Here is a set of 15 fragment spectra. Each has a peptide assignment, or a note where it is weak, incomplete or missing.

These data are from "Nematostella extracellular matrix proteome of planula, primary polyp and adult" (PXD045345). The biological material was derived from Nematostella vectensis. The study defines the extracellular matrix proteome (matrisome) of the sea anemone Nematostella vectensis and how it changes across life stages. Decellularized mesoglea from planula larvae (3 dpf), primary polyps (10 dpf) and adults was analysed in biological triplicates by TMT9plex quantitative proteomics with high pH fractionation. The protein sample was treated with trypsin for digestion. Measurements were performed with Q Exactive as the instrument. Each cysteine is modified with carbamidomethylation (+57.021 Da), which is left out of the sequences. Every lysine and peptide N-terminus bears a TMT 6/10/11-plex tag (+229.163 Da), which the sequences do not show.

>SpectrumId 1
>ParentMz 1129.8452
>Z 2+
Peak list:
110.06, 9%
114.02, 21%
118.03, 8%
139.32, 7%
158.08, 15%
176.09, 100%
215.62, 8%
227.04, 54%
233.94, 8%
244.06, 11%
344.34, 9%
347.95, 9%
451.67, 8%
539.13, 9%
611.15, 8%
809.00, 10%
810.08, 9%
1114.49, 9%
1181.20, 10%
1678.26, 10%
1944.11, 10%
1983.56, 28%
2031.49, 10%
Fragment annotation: nothing assigned
Suggested sequence: no peptide assigned

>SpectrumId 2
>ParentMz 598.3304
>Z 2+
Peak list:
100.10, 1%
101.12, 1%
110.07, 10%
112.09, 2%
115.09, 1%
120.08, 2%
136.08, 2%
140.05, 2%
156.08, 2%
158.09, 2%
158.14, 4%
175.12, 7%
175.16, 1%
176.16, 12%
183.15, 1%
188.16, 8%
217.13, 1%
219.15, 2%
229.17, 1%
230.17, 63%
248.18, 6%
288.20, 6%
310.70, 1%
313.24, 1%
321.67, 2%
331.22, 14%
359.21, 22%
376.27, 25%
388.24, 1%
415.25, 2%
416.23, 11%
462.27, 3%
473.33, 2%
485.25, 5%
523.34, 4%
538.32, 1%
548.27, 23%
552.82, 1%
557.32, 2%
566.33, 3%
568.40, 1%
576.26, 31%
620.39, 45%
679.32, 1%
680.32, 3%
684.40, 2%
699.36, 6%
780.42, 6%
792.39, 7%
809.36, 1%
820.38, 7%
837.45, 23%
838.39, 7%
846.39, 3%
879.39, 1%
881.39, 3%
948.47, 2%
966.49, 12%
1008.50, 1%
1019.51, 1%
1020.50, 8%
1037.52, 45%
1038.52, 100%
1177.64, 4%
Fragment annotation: nothing assigned
Suggested sequence: no reliable match

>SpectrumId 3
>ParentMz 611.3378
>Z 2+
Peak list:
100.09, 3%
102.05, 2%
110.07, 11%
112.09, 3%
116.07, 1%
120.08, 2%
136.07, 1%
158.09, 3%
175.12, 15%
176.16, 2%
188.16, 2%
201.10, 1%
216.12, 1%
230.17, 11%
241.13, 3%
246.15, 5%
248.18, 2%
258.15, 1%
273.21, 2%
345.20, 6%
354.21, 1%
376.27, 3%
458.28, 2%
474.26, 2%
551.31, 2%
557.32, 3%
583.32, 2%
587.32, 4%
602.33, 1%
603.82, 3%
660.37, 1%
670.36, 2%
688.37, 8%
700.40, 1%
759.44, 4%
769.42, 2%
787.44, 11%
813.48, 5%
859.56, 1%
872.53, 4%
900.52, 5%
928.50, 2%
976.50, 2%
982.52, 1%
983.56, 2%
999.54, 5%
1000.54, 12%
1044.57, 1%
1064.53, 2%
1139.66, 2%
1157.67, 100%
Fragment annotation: 175.12 -> y1 +R, 345.20 -> b1 +D, 458.28 -> b2 +L, 587.32 -> b3 +E, 688.37 -> b4 +T, 787.44 -> b5 +V, 900.52 -> b6 +I, 158.09 -> y1-17, 258.15 -> y2-64, 700.40 -> y6-64, 813.48 -> y7-64, 670.36 -> b4-18, 769.42 -> b5-18, 983.56 -> b7-64, 660.37 -> a4, 759.44 -> a5, 872.53 -> a6, 602.33 -> parent-18^2, 102.05 -> immonium E, 112.09 -> immonium R-17, 230.17 -> tag ion
Suggested sequence: DLETVIM[+15.9949]R (confidence 95%)

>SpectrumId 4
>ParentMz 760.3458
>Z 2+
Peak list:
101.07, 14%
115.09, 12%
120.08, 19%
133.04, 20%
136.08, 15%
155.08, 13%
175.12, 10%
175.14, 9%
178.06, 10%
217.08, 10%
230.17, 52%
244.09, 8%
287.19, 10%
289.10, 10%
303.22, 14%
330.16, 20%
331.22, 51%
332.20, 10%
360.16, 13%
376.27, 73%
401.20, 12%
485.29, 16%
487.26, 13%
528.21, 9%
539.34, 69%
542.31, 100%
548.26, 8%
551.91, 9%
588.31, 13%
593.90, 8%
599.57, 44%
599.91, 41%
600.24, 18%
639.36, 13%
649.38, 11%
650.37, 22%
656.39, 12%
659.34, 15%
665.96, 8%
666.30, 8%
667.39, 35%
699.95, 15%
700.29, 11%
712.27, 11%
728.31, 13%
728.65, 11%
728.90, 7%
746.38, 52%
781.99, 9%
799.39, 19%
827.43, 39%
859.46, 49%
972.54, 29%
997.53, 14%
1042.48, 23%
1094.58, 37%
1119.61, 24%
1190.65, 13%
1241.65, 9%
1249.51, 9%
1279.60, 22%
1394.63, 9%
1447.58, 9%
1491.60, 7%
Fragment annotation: nothing assigned
Suggested sequence: unidentified

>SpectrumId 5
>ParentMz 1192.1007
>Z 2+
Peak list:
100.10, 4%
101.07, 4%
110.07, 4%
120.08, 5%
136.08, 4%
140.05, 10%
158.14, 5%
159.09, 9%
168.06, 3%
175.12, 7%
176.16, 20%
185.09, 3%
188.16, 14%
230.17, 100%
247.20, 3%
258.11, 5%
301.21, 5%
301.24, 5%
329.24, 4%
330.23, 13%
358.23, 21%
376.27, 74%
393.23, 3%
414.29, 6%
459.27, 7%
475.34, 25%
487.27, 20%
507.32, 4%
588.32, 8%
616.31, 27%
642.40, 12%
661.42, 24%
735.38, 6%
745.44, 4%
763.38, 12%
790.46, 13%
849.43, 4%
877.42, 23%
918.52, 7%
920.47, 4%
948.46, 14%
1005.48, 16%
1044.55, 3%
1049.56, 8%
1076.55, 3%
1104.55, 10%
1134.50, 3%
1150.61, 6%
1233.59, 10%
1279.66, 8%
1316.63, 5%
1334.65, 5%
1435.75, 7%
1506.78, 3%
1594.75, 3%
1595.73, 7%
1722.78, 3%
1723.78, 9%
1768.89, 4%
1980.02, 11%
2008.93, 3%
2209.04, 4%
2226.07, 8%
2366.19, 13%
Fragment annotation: nothing assigned
Suggested sequence: no peptide assigned

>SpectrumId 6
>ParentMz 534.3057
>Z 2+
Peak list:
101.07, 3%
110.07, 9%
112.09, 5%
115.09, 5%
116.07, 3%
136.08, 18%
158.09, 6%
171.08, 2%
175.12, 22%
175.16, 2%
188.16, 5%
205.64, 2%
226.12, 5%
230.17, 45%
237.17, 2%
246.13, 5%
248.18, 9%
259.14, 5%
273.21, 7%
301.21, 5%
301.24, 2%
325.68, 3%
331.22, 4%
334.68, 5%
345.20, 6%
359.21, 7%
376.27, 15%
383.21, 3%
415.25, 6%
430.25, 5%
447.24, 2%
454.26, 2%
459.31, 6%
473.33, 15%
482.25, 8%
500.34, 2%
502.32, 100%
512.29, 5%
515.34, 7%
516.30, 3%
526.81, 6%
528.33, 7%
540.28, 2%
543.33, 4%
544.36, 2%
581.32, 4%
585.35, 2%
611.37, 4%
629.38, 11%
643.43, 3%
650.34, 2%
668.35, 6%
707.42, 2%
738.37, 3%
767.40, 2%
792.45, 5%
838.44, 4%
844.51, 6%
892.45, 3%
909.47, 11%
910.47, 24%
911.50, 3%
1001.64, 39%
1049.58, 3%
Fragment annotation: 175.12 -> y1 +R, 540.28 -> y4 +TYT, 767.40 -> y6 +NL, 301.21 -> b1 +A, 415.25 -> b2 +N, 528.33 -> b3 +L, 629.38 -> b4 +T, 792.45 -> b5 +Y, 158.09 -> y1-17, 259.14 -> y2-17, 611.37 -> b4-18, 273.21 -> a1, 500.34 -> a3, 112.09 -> immonium R-17, 136.08 -> immonium Y, 230.17 -> tag ion
Suggested sequence: ANLTYTR (confidence 75%)

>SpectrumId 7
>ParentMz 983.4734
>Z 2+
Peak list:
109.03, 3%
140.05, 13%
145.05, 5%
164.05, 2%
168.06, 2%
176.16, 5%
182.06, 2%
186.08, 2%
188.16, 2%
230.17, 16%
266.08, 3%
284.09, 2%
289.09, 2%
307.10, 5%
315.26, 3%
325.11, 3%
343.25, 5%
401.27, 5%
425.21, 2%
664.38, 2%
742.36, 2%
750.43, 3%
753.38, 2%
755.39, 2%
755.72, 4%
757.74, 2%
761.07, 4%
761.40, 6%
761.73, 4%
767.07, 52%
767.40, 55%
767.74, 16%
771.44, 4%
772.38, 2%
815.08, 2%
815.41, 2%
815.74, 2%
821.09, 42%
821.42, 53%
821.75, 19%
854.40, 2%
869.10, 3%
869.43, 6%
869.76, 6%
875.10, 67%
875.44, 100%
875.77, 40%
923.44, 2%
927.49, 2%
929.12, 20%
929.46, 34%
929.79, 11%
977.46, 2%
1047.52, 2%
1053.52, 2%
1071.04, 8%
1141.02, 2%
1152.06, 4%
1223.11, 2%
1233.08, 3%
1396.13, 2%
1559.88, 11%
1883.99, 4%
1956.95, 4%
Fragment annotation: nothing assigned
Suggested sequence: no peptide assigned

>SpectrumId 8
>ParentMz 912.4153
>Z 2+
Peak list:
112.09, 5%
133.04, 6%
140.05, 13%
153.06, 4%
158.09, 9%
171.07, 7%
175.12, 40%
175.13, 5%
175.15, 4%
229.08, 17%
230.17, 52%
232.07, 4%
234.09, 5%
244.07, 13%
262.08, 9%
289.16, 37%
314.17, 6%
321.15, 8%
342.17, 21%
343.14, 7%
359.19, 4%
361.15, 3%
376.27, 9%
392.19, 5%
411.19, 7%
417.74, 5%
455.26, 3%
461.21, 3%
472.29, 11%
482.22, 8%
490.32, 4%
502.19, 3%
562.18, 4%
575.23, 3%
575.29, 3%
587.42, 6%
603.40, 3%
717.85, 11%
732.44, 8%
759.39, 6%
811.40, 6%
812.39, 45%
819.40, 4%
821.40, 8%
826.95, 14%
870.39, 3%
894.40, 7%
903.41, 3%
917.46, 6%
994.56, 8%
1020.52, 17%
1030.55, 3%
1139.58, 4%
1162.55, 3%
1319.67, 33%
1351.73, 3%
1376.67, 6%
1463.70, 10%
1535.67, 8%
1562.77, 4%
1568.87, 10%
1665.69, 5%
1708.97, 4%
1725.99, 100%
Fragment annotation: nothing assigned
Suggested sequence: none found

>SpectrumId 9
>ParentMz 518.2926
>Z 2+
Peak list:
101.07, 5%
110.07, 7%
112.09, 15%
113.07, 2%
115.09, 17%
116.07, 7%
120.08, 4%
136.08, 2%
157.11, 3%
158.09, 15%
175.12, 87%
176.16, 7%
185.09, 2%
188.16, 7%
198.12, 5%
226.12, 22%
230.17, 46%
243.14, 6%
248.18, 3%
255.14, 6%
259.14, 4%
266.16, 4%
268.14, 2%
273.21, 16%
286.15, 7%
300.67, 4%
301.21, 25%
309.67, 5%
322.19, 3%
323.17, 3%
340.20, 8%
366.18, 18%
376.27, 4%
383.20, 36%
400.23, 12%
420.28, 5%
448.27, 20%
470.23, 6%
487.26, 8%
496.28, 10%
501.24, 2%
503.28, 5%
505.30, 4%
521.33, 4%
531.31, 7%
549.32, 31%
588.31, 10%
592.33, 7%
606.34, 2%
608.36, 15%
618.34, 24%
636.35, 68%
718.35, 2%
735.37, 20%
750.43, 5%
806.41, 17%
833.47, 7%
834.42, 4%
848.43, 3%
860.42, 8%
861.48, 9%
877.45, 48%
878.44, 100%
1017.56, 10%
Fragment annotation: nothing assigned
Suggested sequence: not identified

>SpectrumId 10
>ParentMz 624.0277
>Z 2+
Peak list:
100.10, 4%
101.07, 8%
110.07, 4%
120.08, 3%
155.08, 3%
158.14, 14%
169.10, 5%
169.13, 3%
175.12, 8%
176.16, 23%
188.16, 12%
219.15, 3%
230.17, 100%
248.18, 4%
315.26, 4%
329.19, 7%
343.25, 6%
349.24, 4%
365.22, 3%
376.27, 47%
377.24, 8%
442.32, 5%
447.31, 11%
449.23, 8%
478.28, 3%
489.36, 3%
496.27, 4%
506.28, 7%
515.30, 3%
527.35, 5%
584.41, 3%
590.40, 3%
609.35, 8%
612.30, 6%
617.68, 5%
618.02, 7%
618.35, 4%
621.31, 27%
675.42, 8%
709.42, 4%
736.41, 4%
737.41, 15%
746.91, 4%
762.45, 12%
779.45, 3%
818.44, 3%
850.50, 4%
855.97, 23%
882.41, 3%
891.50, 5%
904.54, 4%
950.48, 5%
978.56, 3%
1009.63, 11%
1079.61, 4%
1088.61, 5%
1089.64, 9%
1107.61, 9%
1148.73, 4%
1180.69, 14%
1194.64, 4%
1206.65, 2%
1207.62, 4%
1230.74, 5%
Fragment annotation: nothing assigned
Suggested sequence: none found

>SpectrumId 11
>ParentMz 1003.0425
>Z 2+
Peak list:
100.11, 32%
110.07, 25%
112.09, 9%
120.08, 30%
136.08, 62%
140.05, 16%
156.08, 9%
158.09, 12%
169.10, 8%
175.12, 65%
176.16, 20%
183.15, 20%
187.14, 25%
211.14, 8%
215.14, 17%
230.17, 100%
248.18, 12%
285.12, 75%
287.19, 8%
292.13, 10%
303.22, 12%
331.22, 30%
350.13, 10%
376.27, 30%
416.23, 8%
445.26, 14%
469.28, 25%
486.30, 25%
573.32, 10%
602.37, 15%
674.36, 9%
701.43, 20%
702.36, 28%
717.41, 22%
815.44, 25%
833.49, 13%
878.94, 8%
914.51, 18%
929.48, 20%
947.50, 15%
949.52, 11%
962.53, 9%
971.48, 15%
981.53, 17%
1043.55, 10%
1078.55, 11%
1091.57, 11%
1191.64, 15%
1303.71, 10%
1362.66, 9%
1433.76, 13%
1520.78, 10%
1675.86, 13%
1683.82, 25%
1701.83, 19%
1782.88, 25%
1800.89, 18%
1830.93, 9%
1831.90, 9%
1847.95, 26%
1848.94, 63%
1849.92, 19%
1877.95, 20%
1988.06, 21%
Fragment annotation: nothing assigned
Suggested sequence: none found

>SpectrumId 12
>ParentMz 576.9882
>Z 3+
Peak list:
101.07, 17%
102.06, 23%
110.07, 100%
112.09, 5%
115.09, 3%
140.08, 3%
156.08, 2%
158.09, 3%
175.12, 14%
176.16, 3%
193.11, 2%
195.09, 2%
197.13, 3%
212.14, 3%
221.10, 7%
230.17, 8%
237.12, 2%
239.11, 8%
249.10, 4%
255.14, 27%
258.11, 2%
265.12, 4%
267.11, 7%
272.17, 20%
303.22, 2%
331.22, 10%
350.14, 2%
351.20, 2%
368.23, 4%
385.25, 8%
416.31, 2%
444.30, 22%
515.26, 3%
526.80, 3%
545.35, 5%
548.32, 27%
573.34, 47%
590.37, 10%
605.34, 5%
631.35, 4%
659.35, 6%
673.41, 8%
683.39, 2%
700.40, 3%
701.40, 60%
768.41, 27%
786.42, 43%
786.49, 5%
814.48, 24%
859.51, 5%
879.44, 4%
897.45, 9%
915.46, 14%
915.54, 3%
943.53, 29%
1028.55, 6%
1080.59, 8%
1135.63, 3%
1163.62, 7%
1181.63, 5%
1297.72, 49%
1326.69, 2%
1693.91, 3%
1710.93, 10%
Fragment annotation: nothing assigned
Suggested sequence: not identified

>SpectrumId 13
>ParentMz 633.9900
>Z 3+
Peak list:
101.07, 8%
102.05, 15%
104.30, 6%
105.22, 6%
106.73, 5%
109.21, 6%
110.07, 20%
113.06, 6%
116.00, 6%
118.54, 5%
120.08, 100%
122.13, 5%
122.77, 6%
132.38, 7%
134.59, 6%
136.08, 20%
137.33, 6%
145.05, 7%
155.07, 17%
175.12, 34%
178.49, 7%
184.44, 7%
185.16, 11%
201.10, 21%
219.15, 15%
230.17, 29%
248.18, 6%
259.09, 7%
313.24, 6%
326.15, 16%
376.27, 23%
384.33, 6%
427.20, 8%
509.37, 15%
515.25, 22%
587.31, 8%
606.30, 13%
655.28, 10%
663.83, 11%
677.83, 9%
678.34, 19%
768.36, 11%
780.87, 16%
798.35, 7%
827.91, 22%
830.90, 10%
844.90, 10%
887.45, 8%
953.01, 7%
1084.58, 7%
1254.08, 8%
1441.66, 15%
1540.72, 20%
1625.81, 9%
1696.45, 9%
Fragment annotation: nothing assigned
Suggested sequence: no reliable match

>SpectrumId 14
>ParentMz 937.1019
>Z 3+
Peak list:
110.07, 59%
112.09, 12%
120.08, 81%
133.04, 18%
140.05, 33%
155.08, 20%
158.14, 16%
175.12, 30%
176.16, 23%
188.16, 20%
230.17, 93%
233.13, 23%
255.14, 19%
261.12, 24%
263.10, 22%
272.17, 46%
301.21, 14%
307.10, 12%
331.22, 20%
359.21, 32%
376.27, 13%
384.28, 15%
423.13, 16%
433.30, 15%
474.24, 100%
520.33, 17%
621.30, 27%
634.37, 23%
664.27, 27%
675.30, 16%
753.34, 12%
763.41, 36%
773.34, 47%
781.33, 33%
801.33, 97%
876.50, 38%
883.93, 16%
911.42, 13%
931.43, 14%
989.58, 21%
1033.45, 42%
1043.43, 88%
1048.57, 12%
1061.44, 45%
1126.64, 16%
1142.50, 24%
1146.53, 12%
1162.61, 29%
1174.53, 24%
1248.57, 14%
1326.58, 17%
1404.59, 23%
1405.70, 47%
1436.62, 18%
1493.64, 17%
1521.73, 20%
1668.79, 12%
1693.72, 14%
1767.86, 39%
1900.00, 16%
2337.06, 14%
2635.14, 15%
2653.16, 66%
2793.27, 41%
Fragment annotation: nothing assigned
Suggested sequence: unidentified

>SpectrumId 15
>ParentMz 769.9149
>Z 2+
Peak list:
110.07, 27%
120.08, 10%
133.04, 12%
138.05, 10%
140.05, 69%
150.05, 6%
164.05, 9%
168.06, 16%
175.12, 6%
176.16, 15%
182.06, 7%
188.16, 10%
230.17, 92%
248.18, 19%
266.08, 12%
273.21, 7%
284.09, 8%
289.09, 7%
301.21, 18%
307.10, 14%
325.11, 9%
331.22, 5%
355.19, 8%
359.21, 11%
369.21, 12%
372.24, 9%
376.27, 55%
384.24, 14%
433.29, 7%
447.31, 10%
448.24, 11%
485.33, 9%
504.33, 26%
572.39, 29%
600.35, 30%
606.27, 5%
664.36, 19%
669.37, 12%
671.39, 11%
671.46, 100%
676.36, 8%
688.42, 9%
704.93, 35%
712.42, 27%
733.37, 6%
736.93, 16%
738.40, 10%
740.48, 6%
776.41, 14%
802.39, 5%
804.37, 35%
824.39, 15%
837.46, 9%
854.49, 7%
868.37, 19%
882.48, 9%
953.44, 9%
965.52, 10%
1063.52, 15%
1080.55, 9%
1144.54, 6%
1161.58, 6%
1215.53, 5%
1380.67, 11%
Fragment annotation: nothing assigned
Suggested sequence: none found